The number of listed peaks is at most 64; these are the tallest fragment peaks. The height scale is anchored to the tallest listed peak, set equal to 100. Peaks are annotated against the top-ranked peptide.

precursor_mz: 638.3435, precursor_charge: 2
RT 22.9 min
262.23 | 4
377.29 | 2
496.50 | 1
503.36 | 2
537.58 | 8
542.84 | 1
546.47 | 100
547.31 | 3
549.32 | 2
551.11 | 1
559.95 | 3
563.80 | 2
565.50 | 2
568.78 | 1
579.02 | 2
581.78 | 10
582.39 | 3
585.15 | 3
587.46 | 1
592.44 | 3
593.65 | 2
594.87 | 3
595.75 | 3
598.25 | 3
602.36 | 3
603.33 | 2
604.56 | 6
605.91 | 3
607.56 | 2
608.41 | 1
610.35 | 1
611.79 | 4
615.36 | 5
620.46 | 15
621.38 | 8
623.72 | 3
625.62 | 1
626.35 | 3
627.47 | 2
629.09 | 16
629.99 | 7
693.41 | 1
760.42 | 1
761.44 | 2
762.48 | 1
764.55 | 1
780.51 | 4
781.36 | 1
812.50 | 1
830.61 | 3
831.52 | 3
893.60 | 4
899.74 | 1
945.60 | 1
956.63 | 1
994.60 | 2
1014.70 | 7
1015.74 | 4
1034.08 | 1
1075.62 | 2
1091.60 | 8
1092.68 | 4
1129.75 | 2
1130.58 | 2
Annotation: 262.23 is y2 +DK | 377.29 is y3 +D | 592.44 is y5 +SK | 780.51 is y7 +ST | 893.60 is y8 +I | 1091.60 is y10 +PT | 546.47 is y10++ | 581.78 is y11++ +A | 1014.70 is b10 | 565.50 is b6-H2O | 629.09 is precursor-H2O++ | 781.36 is y7 iso1 | 1015.74 is b10 iso1 | 1092.68 is y10 iso1
Candidate: IAPTISTSKDDK
P(correct): 99%
Theoretical neutral mass: 1274.6718 Da
Precursor error: +0.5 ppm
Residues the ladder does not order: P3-T4, S6-T7, S8-K9, D11-K12

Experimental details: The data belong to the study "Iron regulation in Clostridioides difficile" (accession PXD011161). In terms of species, the sample is from Clostridioides difficile 050-P50-2011. Experimental condition: material: cells (cytoplasmic proteome); genotype: wild type; treatment: low iron; dose: 0.2 µM iron; time: exponential growth phase; medium: Clostridium difficile minimal medium (CDMM). The protease here was trypsin. Acquired on LTQ Orbitrap Elite with CID. Fragment masses are of low resolution, good to about 0.5 m/z.